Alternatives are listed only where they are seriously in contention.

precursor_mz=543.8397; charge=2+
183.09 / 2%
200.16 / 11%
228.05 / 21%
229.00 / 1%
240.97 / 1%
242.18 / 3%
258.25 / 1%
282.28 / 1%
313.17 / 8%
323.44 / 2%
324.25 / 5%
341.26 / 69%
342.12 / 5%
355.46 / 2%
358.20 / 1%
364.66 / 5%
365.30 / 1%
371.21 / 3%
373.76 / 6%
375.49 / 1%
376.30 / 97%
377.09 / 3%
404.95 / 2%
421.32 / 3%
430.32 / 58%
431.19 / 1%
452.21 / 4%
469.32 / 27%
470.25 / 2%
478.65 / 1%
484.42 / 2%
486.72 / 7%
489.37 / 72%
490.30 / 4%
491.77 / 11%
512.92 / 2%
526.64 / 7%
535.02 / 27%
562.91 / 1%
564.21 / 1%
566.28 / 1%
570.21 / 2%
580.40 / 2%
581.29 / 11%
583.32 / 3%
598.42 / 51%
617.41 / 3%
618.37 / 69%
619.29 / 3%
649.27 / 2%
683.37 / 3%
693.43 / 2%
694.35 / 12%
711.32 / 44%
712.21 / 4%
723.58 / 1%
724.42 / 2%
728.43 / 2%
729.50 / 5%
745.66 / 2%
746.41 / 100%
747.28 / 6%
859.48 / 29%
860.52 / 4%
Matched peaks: 376.30 is y1; 489.37 is y2; 618.37 is y3; 746.41 is y4; 373.76 is y4++; 859.48 is y5; 430.32 is y5++; 228.05 is b2; 341.26 is b3; 469.32 is b4; 598.42 is b5; 711.32 is b6; 728.43 is y4-H2O; 729.50 is y4-NH3; 324.25 is b3-NH3; 452.21 is b4-NH3; 581.29 is b5-NH3; 693.43 is b6-H2O; 694.35 is b6-NH3; 200.16 is a2; 313.17 is a3; 683.37 is a6; 535.02 is precursor-H2O++; 470.25 is b4 M+1; 490.30 is y2 M+1; 619.29 is y3 M+1; 712.21 is b6 M+1; 747.28 is y4 M+1; 860.52 is y5 M+1
Top candidate: NLLQELK(tmt)
ID confidence: 0.99
Modified residues: a TMT 6/10/11-plex tag on K7; Observed mass: 1085.665 Da; Stretches of unproven order: N1-L2

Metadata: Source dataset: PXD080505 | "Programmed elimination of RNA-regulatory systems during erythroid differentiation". Species listed for the study: Homo sapiens and Mus musculus. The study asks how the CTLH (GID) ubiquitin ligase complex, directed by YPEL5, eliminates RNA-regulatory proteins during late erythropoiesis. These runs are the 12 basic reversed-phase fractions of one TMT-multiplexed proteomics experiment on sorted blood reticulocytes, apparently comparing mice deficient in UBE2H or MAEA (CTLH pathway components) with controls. Sample details: material: sorted blood reticulocytes; method: TMT multiplexed, SPS-MS3 with FAIMS; fraction: BPRP fraction 03. The protease here was trypsin. Precursors were fragmented using CID. Expect fragment mass errors of up to 0.5 m/z.